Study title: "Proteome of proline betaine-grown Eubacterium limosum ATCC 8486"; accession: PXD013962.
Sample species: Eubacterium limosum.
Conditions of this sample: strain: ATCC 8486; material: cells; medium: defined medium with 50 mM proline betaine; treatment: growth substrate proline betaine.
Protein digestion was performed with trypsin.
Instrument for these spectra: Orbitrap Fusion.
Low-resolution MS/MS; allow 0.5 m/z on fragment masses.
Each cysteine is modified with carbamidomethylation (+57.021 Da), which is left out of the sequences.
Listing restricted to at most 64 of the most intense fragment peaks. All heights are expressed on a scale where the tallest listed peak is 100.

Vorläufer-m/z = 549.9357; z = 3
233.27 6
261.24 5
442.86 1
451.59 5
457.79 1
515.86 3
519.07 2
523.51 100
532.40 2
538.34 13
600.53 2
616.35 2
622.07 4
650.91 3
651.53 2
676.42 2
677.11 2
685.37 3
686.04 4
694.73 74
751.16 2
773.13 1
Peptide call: FLSTTNYQHSFFR, fairly high, 90%
PTMs: none
Molecular formula: C77H106N20O21
Precursor error: +0.7 ppm
Share of listed intensity explained: 42%
Bond coverage: 4 of 12
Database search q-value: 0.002
Protein: Glycosyltransferase 2-like domain-containing protein (B2M23_07295, A0AAC9QTI8)
Observed mass: 1646.785 Da
Peak annotations:
233.27  a2
261.24  b2
532.40  b5-H2O
600.53  y9^2
650.91  y10^2
676.42  y5-NH3
685.37  y11-H2O^2
694.73  y11^2
751.16  y12^2